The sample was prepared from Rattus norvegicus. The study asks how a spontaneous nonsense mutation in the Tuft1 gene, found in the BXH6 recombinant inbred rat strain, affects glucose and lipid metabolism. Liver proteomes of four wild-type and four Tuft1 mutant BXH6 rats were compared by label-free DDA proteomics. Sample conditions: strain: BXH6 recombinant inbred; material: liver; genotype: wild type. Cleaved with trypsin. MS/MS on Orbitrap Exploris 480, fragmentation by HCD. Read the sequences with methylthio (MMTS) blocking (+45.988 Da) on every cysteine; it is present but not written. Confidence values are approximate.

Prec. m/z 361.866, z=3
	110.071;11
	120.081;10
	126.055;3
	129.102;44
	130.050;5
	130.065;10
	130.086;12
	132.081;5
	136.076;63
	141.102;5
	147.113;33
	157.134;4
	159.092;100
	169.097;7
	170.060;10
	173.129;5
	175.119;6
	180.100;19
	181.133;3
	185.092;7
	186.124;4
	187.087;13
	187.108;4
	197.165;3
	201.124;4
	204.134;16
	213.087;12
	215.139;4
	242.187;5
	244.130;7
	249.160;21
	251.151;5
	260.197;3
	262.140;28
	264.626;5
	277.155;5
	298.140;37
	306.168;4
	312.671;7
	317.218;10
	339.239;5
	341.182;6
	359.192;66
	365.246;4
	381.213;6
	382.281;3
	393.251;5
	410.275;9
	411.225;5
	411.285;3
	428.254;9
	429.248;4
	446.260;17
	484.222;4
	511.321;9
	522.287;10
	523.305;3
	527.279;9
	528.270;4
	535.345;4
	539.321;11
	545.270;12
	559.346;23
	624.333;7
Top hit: KLPAEWPDK
Posterior probability: 0.99
Formula: C51H78N12O14; Bond coverage: 7 of 8; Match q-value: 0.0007; Source protein: Prostaglandin reductase 1 (Ptgr1, P97584); Organism: Rattus norvegicus
Peak labels:
y1-H2O 129.102
y1-NH3 130.086
internal PA-CO 141.102
y1 147.113
W immonium 159.092
internal PA 169.097
y3++ 180.100
internal PD-CO 185.092
internal PD 213.087
b2 242.187
y2-H2O 244.130
y2 262.140
y4-NH3++ 264.626
internal PAE 298.140
b3 339.239
y3-H2O 341.182
y3 359.192
a4 382.281
b4-NH3 393.251
b4 410.275
internal LPAE 411.225
internal PAEW 484.222
a5 511.321
b5-NH3 522.287
b5 539.321
y4 545.270